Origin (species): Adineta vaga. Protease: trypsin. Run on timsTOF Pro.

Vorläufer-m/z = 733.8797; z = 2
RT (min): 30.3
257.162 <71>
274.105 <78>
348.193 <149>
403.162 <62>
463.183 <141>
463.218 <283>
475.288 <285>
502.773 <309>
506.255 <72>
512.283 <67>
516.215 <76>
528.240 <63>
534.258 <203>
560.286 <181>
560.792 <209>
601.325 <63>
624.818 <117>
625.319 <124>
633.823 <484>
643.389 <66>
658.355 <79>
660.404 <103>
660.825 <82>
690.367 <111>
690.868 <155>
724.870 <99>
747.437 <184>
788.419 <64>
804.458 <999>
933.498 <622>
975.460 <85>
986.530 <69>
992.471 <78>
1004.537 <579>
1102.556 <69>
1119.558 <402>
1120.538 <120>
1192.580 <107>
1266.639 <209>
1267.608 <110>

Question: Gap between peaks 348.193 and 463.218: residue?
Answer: It works out to 115.025, which fits aspartate (D) (residue mass 115.027).

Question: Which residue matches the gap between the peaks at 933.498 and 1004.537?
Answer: The spacing comes out at 71.039. That corresponds to alanine (A), residue mass 71.037.

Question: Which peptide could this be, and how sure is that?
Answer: SLFDAEGSK[Carbamidomethyl]SIQK (prob. 90%)

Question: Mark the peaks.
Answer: y4 475.288, y5 660.404, y6 747.437, y7 804.458, y8 933.498, y9 1004.537, y9++ 502.773, y10 1119.558, y10++ 560.286, y11 1266.639, y11++ 633.823, y12++ 690.367, b3 348.193, b4 463.218, b5 534.258, b9 992.471, b11 1192.580, b12++ 660.825, y2-H2O 257.162, y9-H2O 986.530, y11-H2O++ 624.818, p-H2O++ 724.870, internal EGS 274.105, internal FDAE 463.183, y10++ 13C 560.792, y11-H2O++ 13C 625.319, y12++ 13C 690.868

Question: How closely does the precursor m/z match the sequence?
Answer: Using the theoretical m/z of 733.8779, one obtains an error of +2.4 ppm.